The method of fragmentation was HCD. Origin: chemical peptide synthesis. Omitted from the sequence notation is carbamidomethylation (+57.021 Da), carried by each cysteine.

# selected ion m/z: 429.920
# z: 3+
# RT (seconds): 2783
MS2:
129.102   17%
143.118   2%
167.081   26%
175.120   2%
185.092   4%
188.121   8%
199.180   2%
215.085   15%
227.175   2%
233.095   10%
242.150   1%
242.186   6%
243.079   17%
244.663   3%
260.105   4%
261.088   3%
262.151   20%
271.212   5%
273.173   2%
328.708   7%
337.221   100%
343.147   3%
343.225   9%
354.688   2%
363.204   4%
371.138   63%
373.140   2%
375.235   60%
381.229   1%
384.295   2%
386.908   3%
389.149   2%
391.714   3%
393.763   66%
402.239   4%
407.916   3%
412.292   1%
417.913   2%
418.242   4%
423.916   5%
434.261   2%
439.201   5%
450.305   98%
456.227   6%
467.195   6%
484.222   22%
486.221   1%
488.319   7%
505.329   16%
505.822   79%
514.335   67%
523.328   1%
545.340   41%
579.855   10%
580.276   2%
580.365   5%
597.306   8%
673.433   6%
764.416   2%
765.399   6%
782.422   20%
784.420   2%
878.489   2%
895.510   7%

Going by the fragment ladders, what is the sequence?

Precursor at m/z 429.920 and 3+, hence neutral mass 1286.738 Da.

y ions, from the C-terminus, starting at water plus a proton (19.018):
y1 175.120: +156.102 = R
y2 262.151: +87.031 = S
y3 375.235: +113.084 = L/I
y4 488.319: +113.084 = L/I
y5 545.340: +57.021 = G
y6 673.433: +128.093 = K
Remainder from the last y ion to MH+: 614.31 = an unassigned stretch

b-ion ladder, read starting at the N-terminus, from a single proton (1.007):
b2 261.088: +260.081 = maybe E + M; order not shown
b3 389.149: +128.061 = Q

Joining the ladders at b 389.149 and y 673.433: 226.17 = possibly L/I + L/I

Partial sequence: <260.081>Q<226.17>KGLLSR. Any L could be I.

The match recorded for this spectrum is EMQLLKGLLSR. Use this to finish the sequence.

260.081 = EM (calculated 260.083)
226.17 = LL (calculated 226.168)
Calculated mass 1286.738 Da; observed 1286.738 Da.

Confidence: 99%
Fragment annotation: 175.120 -> y1; 188.121 -> y3++; 199.180 -> internal LL-CO; 227.175 -> internal LL; 233.095 -> a2; 242.150 -> internal QL; 242.186 -> internal LK; 243.079 -> b2-H2O; 244.663 -> y4++; 260.105 -> internal MQ; 261.088 -> b2; 262.151 -> y2; 273.173 -> y5++; 328.708 -> y6-NH3++; 337.221 -> y6++; 343.225 -> y9+++; 363.204 -> b6-H2O++; 371.138 -> b3-H2O; 375.235 -> y3; 386.908 -> y10+++; 389.149 -> b3; 391.714 -> b7-H2O++; 393.763 -> y7++; 412.292 -> internal LLKG; 423.916 -> parent-H2O+++; 450.305 -> y8++; 484.222 -> b4-H2O; 488.319 -> y4; 505.329 -> y9-H2O++; 505.822 -> y9-NH3++; 514.335 -> y9++; 545.340 -> y5; 579.855 -> y10++; 597.306 -> b5-H2O; 673.433 -> y6; 782.422 -> b7-H2O; 895.510 -> b8-H2O